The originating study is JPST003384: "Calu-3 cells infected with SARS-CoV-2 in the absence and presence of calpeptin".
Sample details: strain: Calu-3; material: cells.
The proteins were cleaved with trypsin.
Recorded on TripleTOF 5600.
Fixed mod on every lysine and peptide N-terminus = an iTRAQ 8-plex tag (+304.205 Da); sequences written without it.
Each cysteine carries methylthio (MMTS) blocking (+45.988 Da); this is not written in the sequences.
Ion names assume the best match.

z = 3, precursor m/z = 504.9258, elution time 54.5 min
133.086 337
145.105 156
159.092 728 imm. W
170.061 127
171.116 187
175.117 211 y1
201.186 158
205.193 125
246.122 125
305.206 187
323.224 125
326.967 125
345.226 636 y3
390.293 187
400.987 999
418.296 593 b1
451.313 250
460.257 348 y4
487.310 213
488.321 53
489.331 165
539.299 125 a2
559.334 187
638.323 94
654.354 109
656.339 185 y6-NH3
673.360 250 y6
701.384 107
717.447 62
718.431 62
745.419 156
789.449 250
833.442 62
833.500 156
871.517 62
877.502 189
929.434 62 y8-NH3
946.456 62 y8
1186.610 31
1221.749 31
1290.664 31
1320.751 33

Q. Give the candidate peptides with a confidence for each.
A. ICSWNVDGLR
Match confidence: high
Competing matches: none

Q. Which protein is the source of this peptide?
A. DNA repair nuclease/redox regulator APEX1 (APEX1, P27695), residues 64 to 73.

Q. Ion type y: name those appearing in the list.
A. y1, y3, y4, y6 and y8.

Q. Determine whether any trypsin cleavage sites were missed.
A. Missed sites: 0.

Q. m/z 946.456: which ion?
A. m/z 946.456 = y8; the last 8 residues (SWNVDGLR), charge 1+.